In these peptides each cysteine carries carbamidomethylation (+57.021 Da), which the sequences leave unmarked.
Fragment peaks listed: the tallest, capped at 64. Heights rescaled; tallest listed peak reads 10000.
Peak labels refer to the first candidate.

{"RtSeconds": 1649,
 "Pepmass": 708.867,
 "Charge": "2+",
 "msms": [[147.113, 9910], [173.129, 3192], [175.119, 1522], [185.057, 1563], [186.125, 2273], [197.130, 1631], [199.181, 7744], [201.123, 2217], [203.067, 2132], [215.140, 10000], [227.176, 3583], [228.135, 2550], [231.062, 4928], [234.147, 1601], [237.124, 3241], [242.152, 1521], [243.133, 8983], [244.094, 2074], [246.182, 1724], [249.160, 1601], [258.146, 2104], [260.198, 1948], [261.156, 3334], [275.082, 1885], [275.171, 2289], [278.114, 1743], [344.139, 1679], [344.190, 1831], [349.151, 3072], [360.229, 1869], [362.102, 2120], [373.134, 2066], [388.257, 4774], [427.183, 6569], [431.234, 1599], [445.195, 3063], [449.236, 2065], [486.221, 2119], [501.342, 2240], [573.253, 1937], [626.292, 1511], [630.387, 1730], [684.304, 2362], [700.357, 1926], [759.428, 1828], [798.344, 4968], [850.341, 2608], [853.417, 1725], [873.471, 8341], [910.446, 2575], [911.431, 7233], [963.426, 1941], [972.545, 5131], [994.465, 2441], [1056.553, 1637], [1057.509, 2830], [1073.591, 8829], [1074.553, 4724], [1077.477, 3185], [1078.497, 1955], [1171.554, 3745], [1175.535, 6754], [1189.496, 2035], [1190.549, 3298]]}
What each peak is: y1 (147.113) | y2 (275.171) | y3 (388.257) | y4 (501.342) | y5 (630.387) | y6 (759.428) | y7 (873.471) | y8 (972.545) | y9 (1073.591) | b2 (231.062) | b4 (445.195) | y2-NH3 (258.146) | y9-NH3 (1056.553) | b4-H2O (427.183) | a2 (203.067) | p-NH3(2+) (700.357) | int NEE (373.134) | int NEEI (486.221)
Interpretation: DDITVNEEILQK (99%)
Formula: C60H101N15O24 | Bond coverage: 10 of 11 | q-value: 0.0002 | Order taken from the database: none

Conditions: Experimental condition: organism: Plasmodium falciparum; strain: NF54; extract: streptavidin pull-down of biotinylated proteins; method: nanoLC-MS/MS Orbitrap Exploris 480 DDA positive mode. Digestion of the proteins employed trypsin. How were the ions fragmented? By HCD.